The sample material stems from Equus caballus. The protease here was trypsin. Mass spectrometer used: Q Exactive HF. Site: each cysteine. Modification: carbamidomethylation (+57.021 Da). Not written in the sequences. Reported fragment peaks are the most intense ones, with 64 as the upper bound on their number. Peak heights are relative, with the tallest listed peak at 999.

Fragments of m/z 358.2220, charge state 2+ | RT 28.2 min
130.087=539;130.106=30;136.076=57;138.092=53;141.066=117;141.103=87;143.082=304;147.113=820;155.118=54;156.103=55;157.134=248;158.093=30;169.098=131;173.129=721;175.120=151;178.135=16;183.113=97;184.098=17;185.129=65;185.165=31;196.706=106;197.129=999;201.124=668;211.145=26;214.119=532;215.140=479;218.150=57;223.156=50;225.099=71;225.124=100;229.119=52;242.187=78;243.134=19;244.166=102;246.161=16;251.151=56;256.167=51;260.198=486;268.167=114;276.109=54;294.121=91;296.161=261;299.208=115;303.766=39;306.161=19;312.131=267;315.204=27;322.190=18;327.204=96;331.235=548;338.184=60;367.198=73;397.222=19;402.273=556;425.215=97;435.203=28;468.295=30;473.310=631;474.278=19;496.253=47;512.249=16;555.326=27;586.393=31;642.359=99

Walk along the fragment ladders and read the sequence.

With m/z 358.2220 and charge 2+, the precursor has a neutral mass of 714.429 Da.

y series, read from the C-terminus, beginning at water plus a proton (19.018):
y1 147.113: +128.095 = K
y2 260.198: +113.085 = L/I
y3 331.235: +71.037 = A
y4 402.273: +71.038 = A
y5 473.310: +71.037 = A
y6 586.393: +113.083 = L/I
What is left from the last y ion to MH+: 129.04 = E

Matched to ELAAALK, 714.428 Da calc. Note that the steps do not separate L from I.

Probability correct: 0.99
Peak assignments: 147.11: y1 | 473.31: y5 | 402.27: y4 | 331.24: y3 | 130.09: y1-NH3 | 214.12: internal-AAA | 260.20: y2 | 215.14: a2 | 143.08: internal-AA | 296.16: b3-H2O | 157.13: internal-LA-CO | 225.12: b2-H2O | 327.20: internal-LAAA | 242.19: y2-H2O | 367.20: b4-H2O | 185.13: internal-LA | 256.17: internal-LAA | 586.39: y6 | 243.13: b2